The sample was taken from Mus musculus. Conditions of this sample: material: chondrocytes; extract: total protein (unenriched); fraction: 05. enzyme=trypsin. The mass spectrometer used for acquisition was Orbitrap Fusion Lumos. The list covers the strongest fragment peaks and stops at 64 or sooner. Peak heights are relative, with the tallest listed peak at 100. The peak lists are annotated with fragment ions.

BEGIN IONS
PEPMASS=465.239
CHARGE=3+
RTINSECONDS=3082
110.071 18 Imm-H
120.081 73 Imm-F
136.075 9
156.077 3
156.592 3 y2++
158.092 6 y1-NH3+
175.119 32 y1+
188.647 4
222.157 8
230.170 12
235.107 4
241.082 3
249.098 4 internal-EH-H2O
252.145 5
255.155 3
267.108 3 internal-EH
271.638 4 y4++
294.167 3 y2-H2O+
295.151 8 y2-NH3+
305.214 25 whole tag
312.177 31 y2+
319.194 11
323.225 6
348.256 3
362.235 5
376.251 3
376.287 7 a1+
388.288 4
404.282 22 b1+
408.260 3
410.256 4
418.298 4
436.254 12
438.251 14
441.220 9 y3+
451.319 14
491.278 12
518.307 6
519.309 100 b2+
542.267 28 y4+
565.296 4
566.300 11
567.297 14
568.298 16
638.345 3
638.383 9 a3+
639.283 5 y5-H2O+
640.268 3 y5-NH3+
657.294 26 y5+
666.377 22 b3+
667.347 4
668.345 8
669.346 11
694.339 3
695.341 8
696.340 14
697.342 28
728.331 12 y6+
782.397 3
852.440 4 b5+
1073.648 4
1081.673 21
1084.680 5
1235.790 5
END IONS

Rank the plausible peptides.
(tmtpro)-VDFADTEHR (99%)

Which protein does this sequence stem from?
RNA-binding protein 15 (Rbm15, Q0VBL3), residues 523 to 531.

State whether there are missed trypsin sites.
Missed sites: 0.